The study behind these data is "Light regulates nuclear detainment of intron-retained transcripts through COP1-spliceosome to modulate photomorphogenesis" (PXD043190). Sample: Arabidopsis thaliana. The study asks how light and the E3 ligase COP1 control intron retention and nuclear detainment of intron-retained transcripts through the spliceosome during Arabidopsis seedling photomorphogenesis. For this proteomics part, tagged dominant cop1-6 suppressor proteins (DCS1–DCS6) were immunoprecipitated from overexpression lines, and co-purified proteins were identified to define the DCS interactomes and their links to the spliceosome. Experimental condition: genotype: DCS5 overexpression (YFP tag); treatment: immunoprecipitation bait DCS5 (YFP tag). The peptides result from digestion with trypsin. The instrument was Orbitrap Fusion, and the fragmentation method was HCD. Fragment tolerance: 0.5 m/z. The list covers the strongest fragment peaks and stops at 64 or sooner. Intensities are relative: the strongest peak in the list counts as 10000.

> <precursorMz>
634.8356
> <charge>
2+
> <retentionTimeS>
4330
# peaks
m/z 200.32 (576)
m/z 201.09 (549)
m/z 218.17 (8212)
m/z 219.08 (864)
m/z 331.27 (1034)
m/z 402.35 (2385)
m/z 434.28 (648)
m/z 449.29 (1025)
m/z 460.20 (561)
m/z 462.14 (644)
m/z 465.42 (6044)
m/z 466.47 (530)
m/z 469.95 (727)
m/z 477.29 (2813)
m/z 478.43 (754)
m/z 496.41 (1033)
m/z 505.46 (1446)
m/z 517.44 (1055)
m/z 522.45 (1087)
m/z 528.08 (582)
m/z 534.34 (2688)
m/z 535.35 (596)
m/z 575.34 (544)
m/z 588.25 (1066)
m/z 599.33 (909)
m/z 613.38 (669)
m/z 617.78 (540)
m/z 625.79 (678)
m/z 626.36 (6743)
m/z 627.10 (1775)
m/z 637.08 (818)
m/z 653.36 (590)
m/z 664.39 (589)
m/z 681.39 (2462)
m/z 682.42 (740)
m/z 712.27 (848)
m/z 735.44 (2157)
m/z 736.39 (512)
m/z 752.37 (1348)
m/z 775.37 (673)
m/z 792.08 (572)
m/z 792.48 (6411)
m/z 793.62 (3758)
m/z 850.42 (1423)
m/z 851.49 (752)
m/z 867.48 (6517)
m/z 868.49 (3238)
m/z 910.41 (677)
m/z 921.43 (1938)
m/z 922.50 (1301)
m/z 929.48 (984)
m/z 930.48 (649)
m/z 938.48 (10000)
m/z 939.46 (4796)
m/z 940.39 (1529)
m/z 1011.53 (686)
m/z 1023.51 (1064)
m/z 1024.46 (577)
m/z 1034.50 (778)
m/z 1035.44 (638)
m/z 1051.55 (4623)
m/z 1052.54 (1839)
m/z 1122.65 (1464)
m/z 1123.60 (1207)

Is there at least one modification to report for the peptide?
No reportable modification.

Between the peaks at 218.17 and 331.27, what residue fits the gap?
Delta = 113.10; match: leucine or isoleucine (L/I) (residue mass 113.08).

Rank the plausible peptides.
AEGIYAWFLAK
P(correct): 0.99

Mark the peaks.
- 938.48: b8
- 218.17: y2
- 939.46: b8 M+1
- 1051.55: b9
- 534.34: b5
- 735.44: y6
- 1052.54: b9 M+1
- 1122.65: b10
- 1123.60: b10 M+1
- 1023.51: a9
- 331.27: y3
- 599.33: y10++
- 1034.50: b9-NH3
- 1011.53: y8
- 625.79: precursor-H2O++
- 910.41: a8
- 1035.44: b9-NH3 M+1
- 535.35: b5 M+1
- 664.39: y5
- 736.39: y6 M+1

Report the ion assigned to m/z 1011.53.
m/z 1011.53, ion y8, the last 8 residues (IYAWFLAK), charge 1+.

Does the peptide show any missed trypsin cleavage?
The peptide contains none.

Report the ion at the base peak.
The ion b8 gives the peak at m/z 938.48; it corresponds to the first 8 residues (AEGIYAWF), charge 1+.